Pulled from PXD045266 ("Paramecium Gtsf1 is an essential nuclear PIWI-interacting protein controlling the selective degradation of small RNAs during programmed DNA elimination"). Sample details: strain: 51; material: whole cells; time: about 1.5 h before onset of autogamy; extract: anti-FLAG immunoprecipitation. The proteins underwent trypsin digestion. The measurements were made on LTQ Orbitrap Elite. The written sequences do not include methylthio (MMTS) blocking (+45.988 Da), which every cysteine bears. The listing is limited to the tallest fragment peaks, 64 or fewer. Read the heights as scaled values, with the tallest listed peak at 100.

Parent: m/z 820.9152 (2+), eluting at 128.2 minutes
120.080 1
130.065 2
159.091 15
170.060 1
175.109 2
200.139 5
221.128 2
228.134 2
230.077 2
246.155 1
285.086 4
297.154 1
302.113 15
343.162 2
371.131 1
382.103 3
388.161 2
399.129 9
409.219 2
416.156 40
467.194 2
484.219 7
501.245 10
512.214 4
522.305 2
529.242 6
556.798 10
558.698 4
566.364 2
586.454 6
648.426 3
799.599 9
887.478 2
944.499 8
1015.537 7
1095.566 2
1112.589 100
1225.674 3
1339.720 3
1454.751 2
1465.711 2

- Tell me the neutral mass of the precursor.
  That works out to 1639.816 Da: (m/z − 1.00728) × 2.

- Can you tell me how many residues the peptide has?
  It has 14 residues.

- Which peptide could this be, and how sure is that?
  WDNLPAGAFFLYAR
ID confidence: 99%

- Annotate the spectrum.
  246.155 → y2
409.219 → y3
522.305 → y4
887.478 → y7
944.499 → y8
1015.537 → y9
1112.589 → y10
556.798 → y10^2+
1225.674 → y11
1339.720 → y12
1454.751 → y13
302.113 → b2
416.156 → b3
529.242 → b4
1095.566 → y10-NH3
399.129 → b3-NH3
512.214 → b4-NH3
388.161 → a3
501.245 → a4
200.139 → NL-CO internal
228.134 → NL internal
230.077 → DN internal
297.154 → PAGA internal
343.162 → DNL internal
120.080 → imm(F)
159.091 → imm(W)

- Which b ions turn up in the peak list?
  b2, b3 and b4.

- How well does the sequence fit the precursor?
  The error is +0.7 ppm, given a calculated m/z of 820.9146.

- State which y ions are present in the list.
  y2, y3, y4, y7, y8, y9, y10, y11, y12 and y13.